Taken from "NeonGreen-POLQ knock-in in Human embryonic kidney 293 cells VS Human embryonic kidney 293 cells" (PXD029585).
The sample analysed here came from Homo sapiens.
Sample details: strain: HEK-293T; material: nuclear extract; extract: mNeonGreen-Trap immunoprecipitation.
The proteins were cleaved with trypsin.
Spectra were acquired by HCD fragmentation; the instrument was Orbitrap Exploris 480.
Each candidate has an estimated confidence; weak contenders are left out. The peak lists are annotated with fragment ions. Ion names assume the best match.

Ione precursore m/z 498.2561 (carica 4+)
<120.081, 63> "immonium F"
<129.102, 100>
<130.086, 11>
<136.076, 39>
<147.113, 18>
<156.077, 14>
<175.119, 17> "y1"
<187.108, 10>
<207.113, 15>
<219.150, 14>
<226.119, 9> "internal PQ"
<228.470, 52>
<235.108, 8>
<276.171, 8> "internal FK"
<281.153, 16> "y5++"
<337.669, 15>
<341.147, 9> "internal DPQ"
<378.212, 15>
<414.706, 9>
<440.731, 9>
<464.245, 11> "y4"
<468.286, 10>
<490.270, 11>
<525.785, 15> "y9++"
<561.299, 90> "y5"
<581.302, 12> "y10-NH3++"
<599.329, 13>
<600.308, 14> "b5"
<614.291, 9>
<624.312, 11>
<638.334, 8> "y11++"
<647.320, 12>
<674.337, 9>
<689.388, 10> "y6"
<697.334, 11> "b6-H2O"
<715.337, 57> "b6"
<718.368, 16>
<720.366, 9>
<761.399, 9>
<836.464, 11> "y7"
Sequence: TQRVDDPQDVFKPTTSR
ID confidence: near certain
Molecular formula: C84H136N26O30; Error: +1.9 ppm; Matched intensity: 45%; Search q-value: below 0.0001; Neutral mass: 1988.995 Da; Order not shown by the fragments: T1-D5, P7-Q8, D9-V10, T14-S16